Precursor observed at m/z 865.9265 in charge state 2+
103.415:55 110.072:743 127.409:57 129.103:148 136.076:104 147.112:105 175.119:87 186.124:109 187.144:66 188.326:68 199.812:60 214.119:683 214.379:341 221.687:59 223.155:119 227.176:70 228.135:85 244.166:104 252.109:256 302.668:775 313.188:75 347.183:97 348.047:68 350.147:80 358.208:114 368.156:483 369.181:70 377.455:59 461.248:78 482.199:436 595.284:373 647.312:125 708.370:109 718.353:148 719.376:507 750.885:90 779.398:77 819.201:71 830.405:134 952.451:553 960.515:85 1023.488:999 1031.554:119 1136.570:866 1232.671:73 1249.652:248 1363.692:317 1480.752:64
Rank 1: TEHNLLASFAGESQAR [0.99]
Modifications: none
Formula: C73H115N23O26
Calculated monoisotopic mass: 1729.8384 Da
Matched intensity: 59%
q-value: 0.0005
Precursor neutral mass: 1729.838 Da
Order not shown by the fragments: T1-E2, S8-F9, G11-E12, S13-A15
Matched peaks: 110.07 (immonium H), 175.12 (y1), 227.18 (internal LL), 228.14 (internal NL), 252.11 (internal HN), 350.15 (b3-H2O), 368.16 (b3), 461.25 (y4), 482.20 (b4), 595.28 (b5), 647.31 (y6), 708.37 (b6), 718.35 (y7), 750.89 (y14++), 779.40 (b7), 952.45 (y9), 1023.49 (y10), 1136.57 (y11), 1249.65 (y12), 1363.69 (y13)

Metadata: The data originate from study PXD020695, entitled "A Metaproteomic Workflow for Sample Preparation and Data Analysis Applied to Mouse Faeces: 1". The sample: organism: mouse gut metagenome; material: faeces. The proteins underwent trypsin digestion. These are HCD spectra acquired on Q Exactive HF.